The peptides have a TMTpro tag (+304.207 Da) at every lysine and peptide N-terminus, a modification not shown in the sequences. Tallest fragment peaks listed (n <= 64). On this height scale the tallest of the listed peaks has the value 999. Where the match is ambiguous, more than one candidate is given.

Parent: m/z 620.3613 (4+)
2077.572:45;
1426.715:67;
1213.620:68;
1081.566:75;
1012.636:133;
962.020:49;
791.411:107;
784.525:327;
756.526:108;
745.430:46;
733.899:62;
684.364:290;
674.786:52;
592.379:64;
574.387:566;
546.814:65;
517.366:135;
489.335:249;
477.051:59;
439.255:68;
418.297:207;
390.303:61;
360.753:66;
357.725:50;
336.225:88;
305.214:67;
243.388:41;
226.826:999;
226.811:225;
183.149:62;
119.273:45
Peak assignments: 360.753 y3²⁺ +LKR; 546.814 y7²⁺; 684.364 y10²⁺ +MGS; 733.899 y11²⁺ +V; 791.411 y12²⁺ +D; 418.297 b1 +L; 517.366 b2 +V; 574.387 b3 +G; 784.525 b5 +PL; 1012.636 b7 +ID; 390.303 a1; 756.526 a5; 439.255 int PLID; 305.214 tag ion
Top hit: LVGPLIDVMGSAGEDLKR
Chance of being right: 0.99
Modifications: only the fixed ones; Chemical formula: C97[13C]14H190N24[15N]4O32S; Mass error: -0.5 ppm; Matched intensity: 50%

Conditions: Digestion: trypsin. Recorded on Orbitrap Fusion Lumos.